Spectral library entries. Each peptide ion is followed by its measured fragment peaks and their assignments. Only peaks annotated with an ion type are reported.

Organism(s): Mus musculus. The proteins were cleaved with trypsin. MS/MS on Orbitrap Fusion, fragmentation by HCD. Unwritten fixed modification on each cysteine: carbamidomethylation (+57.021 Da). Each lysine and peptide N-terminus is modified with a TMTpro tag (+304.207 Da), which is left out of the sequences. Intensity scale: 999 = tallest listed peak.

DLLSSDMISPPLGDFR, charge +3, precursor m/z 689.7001
104.053 181 immonium M
120.081 144 immonium F
175.119 258 y1
268.167 116 internal-PLG
305.215 213 intact tag
322.188 598 y2
352.691 157 y6(2+)
401.218 185 y7(2+)
420.243 341 b1
533.328 401 b2
646.413 287 b3
704.375 275 y6
801.428 642 y7
888.459 624 y8
935.504 999 b6
1001.547 153 y9
1066.545 239 b7
P(correct): 99%

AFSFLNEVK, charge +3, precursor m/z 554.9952
102.055 28 immonium E
120.081 471 immonium F
216.098 51 internal-NE-CO
226.083 86 internal-NE-H2O
228.134 82 internal-LN
233.165 24 internal-FL-CO
244.093 105 internal-NE
261.160 23 internal-FL
305.215 95 intact tag
339.167 20 internal-LNE-H2O
348.258 40 a1
357.178 35 internal-LNE
376.253 187 b1
451.322 999 y1
495.327 32 a2
523.322 191 b2
550.391 476 y2
582.361 41 a3
592.344 333 b3-H2O
610.354 638 b3
661.422 28 y3-H2O
679.434 117 y3
729.428 215 a4
739.413 248 b4-H2O
757.423 799 b4
776.450 39 y4-NH3
793.477 88 y4
842.513 39 a5
870.507 186 b5
984.556 54 b6
1113.590 35 b7
P(correct): 99%

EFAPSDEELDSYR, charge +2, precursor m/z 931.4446
136.076 85 immonium Y
175.119 312 y1
305.216 92 intact tag
406.265 90 a1
425.216 999 y3
434.258 465 b1
540.242 122 y4
581.328 335 b2
624.369 160 a3
652.365 578 b3
653.326 157 y5
782.372 106 y6
836.448 101 b5
911.412 786 y7
951.480 165 b6
1209.567 113 b8
1210.526 429 y10
1281.559 124 y11
1428.632 235 y12
1437.683 137 b10
P(correct): 99%

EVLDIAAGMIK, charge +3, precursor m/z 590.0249
104.053 55 immonium M
143.081 21 internal-AA
161.074 11 internal-GM-CO
189.069 11 internal-GM
200.103 29 internal-AAG
201.123 22 internal-LD-CO
229.118 54 internal-LD
260.107 16 internal-AGM
282.706 14 y2(2+)
305.215 27 intact tag
328.188 14 internal-VLD
434.259 78 b1
451.321 407 y1
505.333 17 a2
533.327 159 b2
564.406 257 y2
646.411 90 b3
695.446 43 y3
752.467 110 y4
761.438 999 b4
823.505 46 y5
846.529 10 a5
874.523 166 b5
894.542 14 y6
945.559 57 b6
1016.595 23 b7
1073.619 58 b8
1204.667 10 b9
P(correct): 99%

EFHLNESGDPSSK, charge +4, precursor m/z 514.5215
102.055 77 immonium E
110.071 623 immonium H
120.081 213 immonium F
157.098 84 internal-PS-CO
167.082 48 internal-PS-H2O
185.092 80 internal-PS
244.092 92 internal-NE
305.216 267 intact tag
357.177 67 internal-LNE
359.697 801 b3(2+)
406.264 59 a1
416.239 266 b4(2+)
434.259 298 b1
451.322 988 y1
473.261 691 b5(2+)
520.345 141 y2-H2O
537.783 464 b6(2+)
538.354 800 y2
553.338 60 a2
572.292 99 b7-H2O(2+)
581.328 576 b2
600.803 69 b8-H2O(2+)
625.386 278 y3
658.317 124 b9-H2O(2+)
658.813 211 b9-NH3(2+)
667.323 999 b9(2+)
690.393 141 a3
718.387 491 b3
831.472 195 b4
P(correct): 99%